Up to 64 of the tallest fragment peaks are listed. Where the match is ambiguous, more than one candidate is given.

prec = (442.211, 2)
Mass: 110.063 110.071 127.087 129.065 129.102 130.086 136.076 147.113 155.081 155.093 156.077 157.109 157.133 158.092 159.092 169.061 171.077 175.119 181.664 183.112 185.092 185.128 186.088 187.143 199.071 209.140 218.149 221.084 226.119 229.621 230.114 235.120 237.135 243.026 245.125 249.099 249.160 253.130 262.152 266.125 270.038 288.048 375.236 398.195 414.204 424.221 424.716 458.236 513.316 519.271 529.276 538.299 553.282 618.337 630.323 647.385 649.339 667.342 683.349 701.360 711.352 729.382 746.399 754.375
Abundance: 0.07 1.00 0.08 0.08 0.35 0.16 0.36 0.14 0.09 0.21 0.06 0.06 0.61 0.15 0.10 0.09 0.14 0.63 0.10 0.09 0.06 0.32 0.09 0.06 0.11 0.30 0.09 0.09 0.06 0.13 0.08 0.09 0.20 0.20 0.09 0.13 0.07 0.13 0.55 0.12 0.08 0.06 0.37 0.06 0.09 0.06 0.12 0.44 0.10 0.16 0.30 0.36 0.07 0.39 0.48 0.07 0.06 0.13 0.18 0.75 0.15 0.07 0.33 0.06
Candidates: {"ESEYISR": 0.99}
PTMs: none; Elemental formula: C37H58N10O15; Theoretical neutral mass: 882.4083 Da; Source protein: UPF0182 protein Rv3193c (Rv3193c, P9WFL3); Position in protein: 320-326; Organism: Mycobacterium tuberculosis; Neutral mass: 882.407 Da
Assigned peaks: y1 +R 175.119, y2 +S 262.152, y3 +I 375.236, y4 +Y 538.299, y5 +E 667.342, y6 +S 754.375, y1-H2O 157.109, y1-NH3 158.092, y2-NH3 245.125, b2-H2O 199.071, immonium Y 136.076

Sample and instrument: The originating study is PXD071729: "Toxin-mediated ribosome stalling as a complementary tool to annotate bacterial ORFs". Source species: Mycobacterium tuberculosis H37Rv. Protein cleavage by trypsin. MS/MS acquired on Orbitrap Eclipse.